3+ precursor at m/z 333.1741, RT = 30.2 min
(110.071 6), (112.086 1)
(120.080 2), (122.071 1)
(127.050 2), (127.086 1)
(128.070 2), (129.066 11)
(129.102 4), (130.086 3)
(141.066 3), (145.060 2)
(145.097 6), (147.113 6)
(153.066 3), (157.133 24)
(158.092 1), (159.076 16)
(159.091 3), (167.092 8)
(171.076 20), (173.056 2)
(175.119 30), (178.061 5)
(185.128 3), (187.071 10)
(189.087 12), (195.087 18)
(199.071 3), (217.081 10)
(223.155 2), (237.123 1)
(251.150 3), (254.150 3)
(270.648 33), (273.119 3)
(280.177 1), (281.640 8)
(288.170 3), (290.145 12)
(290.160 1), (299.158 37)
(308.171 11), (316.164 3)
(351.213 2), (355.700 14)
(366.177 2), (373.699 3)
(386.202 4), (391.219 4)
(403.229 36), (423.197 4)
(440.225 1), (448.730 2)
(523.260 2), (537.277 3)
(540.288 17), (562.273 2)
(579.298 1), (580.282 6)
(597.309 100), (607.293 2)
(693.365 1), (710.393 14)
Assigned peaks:
175.119  y1 +R
290.145  y2 +D
403.229  y3 +L
540.288  y4 +H
270.648  y4++
597.309  y5 +G
299.158  y5++
710.393  y6 +I
355.700  y6++
391.219  y7++ +A
448.730  y8++ +D
217.081  b2 +TD
158.092  y1-NH3
273.119  y2-NH3
386.202  y3-NH3
523.260  y4-NH3
579.298  y5-H2O
580.282  y5-NH3
693.365  y6-NH3
199.071  b2-H2O
189.087  a2
157.133  AI-CO internal
159.076  DA-CO internal
167.092  GH-CO internal
185.128  AI internal
187.071  DA internal
195.087  GH internal
223.155  HL-CO internal
251.150  HL internal
308.171  IGH internal
366.177  HLD internal
423.197  GHLD internal
110.071  imm. H
112.086  imm. R-NH3
Match: TDAIGHLDR 99%
Modified residues: none
Mass error: +1.6 ppm
Source protein: Interleukin enhancer-binding factor 3 (ILF3, Q12906)
Observed mass: 996.500 Da
Residues whose order the peaks leave open: none

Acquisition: The sample analysed here came from Homo sapiens. Sample details: clinical group: histologically normal; time: adult; material: CD8+ T cells; extract: basic reversed-phase peptide fractionation; method: basic reversed-phase fractionation, LTQ Orbitrap Elite; fraction: 19. The fragments were produced by HCD.